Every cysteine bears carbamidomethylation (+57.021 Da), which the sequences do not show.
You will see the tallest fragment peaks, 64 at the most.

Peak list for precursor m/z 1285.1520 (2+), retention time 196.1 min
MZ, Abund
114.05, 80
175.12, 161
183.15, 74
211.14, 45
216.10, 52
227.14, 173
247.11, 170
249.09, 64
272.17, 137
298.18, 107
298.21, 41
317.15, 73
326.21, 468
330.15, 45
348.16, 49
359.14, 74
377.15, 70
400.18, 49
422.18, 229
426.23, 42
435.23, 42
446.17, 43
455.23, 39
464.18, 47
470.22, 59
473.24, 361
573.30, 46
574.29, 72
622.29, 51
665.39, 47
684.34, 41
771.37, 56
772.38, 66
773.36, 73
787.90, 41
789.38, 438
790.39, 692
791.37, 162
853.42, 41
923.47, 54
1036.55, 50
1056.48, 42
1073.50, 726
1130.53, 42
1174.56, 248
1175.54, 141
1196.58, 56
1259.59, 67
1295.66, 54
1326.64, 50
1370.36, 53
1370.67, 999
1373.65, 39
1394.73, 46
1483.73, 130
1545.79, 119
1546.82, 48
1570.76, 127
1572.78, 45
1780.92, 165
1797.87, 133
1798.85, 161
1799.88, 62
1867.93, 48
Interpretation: DIVMTQTPLSLPVTPGEPASISCR
Estimated confidence: 90%
Alternative assignments: none
PTMs: only the fixed ones; Formula: C110H185N29O37S2; Mass error: -1.3 ppm; Measured neutral mass: 2568.289 Da
Identified fragments: 175.12 = y1; 183.15 = internal PL-CO; 211.14 = internal PL; 298.18 = internal PLS; 422.18 = y3; 622.29 = y5; 771.37 = b7-H2O; 772.38 = y7-H2O; 773.36 = y7-NH3; 789.38 = b7; 790.39 = y7; 1056.48 = y10-NH3; 1073.50 = y10; 1174.56 = y11; 1370.67 = y13; 1483.73 = y14; 1570.76 = y15; 1780.92 = y17

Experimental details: The sample was taken from Homo sapiens. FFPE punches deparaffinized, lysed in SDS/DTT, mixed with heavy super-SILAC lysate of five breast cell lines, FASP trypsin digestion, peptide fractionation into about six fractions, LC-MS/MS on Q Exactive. Recorded for this sample: material: breast tumour tissue (FFPE) spiked with super-SILAC mix. Fragmented using HCD.